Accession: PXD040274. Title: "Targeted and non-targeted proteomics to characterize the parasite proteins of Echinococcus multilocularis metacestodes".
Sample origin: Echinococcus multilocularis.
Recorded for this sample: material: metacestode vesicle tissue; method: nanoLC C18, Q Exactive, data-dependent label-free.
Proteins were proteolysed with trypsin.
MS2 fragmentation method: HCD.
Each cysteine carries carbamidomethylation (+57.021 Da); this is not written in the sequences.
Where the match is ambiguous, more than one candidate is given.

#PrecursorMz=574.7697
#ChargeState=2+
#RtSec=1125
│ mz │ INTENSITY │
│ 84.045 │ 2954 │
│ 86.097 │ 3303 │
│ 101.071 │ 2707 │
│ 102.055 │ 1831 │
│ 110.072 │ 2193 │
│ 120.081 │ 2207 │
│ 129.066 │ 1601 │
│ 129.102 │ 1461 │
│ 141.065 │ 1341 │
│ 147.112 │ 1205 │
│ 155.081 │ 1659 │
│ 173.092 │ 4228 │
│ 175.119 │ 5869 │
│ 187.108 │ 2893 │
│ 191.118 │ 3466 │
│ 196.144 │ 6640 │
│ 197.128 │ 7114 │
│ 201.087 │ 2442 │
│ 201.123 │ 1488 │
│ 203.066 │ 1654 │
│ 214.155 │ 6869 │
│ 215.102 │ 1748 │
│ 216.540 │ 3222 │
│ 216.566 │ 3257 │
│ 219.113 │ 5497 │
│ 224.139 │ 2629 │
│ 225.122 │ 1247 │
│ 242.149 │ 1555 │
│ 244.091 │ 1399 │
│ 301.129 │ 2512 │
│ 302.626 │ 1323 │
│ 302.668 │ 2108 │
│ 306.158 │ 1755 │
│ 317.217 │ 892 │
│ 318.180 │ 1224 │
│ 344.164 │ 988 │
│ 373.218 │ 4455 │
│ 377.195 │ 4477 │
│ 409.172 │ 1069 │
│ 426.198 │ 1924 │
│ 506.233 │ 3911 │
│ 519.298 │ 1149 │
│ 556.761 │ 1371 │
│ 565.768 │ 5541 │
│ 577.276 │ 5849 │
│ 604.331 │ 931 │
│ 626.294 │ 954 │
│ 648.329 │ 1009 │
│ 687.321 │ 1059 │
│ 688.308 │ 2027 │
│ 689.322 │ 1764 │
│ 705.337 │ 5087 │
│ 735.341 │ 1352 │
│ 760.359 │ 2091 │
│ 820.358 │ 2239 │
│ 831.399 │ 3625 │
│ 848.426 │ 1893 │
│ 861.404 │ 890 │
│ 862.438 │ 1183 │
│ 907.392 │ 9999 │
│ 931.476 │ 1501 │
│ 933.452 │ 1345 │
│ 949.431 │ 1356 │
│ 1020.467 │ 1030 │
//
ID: QLSDQAEAMR (high)
Modified residues: none; Formula: C45H77N15O18S; Error: -3.8 ppm; Matched intensity: 51%; Backbone bonds with an ion: 9 of 9; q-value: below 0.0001; Neutral mass: 1147.525 Da; Order not shown by the fragments: none
Peak labels: 84.05 imm(E-H2O), 86.10 imm(L/I), 101.07 a1, 102.06 imm(E), 173.09 internal-AE-CO, 175.12 y1, 201.09 internal-AE, 201.12 internal-LS, 203.07 internal-SD, 214.16 a2, 224.14 b2-H2O, 225.12 b2-NH3, 242.15 b2, 244.09 internal-DQ, 306.16 y2, 344.16 y6-H2O^2, 377.20 y3, 426.20 b4-H2O, 506.23 y4, 565.77 prec-H2O^2, 577.28 y5, 687.32 y6-H2O, 688.31 y6-NH3, 705.34 y6, 820.36 y7, 907.39 y8, 1020.47 y9
Further peaks fit a co-eluting peptide: AFVAASNDPTR (2+), giving 219.11 b2, 318.18 b3, 373.22 y3, 689.32 y6, 760.36 y7